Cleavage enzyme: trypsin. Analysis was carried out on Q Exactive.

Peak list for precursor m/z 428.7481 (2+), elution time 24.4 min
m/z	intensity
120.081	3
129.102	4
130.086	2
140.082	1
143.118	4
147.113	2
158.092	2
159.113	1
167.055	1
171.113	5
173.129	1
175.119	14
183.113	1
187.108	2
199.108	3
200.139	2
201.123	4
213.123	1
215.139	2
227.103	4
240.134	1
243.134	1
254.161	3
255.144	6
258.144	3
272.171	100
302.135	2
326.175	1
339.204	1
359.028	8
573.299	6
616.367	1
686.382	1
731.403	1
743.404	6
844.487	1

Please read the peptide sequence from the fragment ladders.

Given a precursor m/z of 428.7481 and a charge of 2+, the neutral mass equals 855.482 Da.

Series: y; read from: C-terminus; start: water plus a proton (19.018):
y1 175.119: +156.101 = R
y2 272.171: +97.052 = P
y? 573.299: +301.128 = a gap that this step does not resolve
y? 686.382: +113.083 = L/I
y? 743.404: +57.022 = G
From the last y ion to the intact peptide (MH+): 113.08 = L/I

These steps get as far as LGL[301.128 Da]PR, leaving the gaps open. Mass does not tell L from I, so L stands for either.

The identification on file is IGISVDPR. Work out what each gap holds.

The gap of 301.128 is SVD, calculated 301.127.
The whole peptide comes to 855.481 Da, against 855.482 measured.

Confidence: 99%
Interpreted peaks: 272.17 -> y2, 175.12 -> y1, 743.40 -> y7, 255.14 -> y2-NH3, 573.30 -> y5, 171.11 -> b2, 143.12 -> a2, 201.12 -> internal-IS, 254.16 -> y2-H2O, 258.14 -> internal-GIS, 158.09 -> y1-NH3, 302.14 -> internal-SVD, 187.11 -> internal-SV, 183.11 -> internal-IS-H2O, 159.11 -> internal-SV-CO, 173.13 -> internal-IS-CO, 240.13 -> internal-GIS-H2O, 686.38 -> y6